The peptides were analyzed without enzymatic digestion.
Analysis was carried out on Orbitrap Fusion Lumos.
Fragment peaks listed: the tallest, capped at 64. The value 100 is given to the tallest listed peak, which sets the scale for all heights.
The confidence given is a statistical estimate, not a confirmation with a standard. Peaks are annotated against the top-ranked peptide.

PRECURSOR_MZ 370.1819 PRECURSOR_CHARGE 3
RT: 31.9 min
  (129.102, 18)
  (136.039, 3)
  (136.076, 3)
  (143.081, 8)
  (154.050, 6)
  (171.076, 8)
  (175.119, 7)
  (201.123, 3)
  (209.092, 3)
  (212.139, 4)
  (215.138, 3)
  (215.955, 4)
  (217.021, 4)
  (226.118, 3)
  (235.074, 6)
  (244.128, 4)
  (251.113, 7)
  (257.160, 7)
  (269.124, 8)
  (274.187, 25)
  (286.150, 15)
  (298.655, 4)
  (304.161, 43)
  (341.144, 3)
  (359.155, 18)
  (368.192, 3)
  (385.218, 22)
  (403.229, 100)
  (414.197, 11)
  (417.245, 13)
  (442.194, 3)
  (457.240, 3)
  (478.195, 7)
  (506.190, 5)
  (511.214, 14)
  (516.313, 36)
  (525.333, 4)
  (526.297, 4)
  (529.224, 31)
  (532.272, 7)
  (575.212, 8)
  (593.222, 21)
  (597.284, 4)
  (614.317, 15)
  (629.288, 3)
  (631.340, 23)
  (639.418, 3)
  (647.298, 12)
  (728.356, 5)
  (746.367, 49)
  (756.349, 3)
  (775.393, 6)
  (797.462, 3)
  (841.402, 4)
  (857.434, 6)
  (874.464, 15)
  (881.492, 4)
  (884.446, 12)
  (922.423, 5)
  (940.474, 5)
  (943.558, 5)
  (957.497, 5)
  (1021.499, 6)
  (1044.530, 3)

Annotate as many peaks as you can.
b2-CH4SO (171.08), b2 (235.07), internal KD (244.13), y2-NH3 (257.16), y2 (274.19), internal ER (286.15), internal KDD (359.16), y3-H2O (385.22), y3 (403.23), b4-CH4SO (414.20), b4 (478.20), internal M[+15.9949]KDD (506.19), y4 (516.31), b5-CH4SO (529.22), b5-H2O (575.21), b5 (593.22), y5-NH3 (614.32), y5 (631.34), y6-H2O (728.36), y6 (746.37), y7-NH3 (857.43), y7 (874.46), y8-CH4SO (957.50), y8 (1021.50)

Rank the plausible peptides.
#1 SM[+15.9949]KDDLERV | 0.99

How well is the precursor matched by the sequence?
Theory gives m/z 370.1816; the error is then +0.8 ppm.

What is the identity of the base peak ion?
For m/z 403.229, the assignment is y3: the last 3 residues (ERV), charge 1+.

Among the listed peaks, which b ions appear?
b2, b4 and b5.